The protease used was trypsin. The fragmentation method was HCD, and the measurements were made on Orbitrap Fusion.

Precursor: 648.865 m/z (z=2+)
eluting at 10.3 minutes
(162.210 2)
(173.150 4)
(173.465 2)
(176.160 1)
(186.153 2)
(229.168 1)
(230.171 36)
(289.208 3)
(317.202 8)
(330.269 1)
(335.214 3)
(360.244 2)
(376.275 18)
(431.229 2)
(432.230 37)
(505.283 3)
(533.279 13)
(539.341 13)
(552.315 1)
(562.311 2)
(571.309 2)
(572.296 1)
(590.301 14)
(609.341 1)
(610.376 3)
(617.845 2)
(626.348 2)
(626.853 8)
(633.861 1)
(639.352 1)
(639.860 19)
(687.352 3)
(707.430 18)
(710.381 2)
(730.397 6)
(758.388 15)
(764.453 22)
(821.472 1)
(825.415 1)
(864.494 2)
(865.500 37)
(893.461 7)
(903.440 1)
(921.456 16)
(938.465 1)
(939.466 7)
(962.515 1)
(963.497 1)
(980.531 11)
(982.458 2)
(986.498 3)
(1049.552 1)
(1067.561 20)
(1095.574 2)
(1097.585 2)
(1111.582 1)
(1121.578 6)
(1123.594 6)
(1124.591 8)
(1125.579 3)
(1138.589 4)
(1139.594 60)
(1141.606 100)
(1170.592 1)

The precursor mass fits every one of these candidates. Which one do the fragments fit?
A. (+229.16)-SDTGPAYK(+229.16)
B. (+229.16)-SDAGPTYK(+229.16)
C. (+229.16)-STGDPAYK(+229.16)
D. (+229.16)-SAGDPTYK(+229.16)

(A)
Matched b and y ions: 14 for A, 8 for B, 10 for C and 6 for D.

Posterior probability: 0.99
Fragment assignments:
y1: 376.275
y2: 539.341
y3: 610.376
y4: 707.430
y5: 764.453
y6: 865.500
y7: 980.531
b1: 317.202
b2: 432.230
b3: 533.279
b4: 590.301
b5: 687.352
b6: 758.388
b7: 921.456
y7-H2O: 962.515
y7-NH3: 963.497
b7-H2O: 903.440
a1: 289.208
a3: 505.283
a6: 730.397
a7: 893.461
parent-H2O^2: 639.860
cleaved tag: 230.171